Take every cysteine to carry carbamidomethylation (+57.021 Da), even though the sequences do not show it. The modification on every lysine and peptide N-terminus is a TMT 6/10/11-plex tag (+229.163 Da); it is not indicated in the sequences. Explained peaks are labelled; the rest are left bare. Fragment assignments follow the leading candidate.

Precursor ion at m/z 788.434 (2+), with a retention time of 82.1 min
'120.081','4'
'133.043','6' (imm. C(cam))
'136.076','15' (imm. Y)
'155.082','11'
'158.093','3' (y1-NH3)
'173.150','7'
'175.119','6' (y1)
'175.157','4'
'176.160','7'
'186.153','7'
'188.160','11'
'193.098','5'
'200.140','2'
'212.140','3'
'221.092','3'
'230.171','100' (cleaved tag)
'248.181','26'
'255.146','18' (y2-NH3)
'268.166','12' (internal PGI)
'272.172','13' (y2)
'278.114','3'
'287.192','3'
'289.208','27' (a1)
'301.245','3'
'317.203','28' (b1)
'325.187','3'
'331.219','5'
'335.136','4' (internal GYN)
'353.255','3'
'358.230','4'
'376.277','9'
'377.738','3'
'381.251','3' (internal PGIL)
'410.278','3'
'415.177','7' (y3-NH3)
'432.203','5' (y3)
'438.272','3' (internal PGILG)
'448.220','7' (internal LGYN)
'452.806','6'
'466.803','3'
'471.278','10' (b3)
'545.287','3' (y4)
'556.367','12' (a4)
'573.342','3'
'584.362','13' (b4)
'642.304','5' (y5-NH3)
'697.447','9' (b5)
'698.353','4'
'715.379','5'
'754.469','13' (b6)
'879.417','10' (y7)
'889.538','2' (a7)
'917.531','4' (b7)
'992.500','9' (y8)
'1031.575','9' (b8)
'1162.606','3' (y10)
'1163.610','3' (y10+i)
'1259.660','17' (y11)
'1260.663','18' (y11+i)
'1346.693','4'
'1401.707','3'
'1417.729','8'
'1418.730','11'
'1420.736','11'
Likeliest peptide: SPGILGYNICPR, probability 99%
Modifications: only the fixed ones | Intensity explained: 68% | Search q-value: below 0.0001 | Measured neutral mass: 1574.853 Da

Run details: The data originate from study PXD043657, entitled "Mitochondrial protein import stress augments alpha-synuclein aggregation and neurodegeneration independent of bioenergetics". Sampled organism(s): Mus musculus. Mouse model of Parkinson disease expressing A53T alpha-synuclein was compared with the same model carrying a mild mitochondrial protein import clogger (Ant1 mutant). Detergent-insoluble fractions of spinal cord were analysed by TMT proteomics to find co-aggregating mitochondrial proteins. Experimental condition: material: spinal cord, Triton X-100 insoluble fraction; extract: 0.5% Triton X-100 insoluble fraction. The enzyme used for digestion was trypsin. Acquired on Orbitrap Fusion Lumos.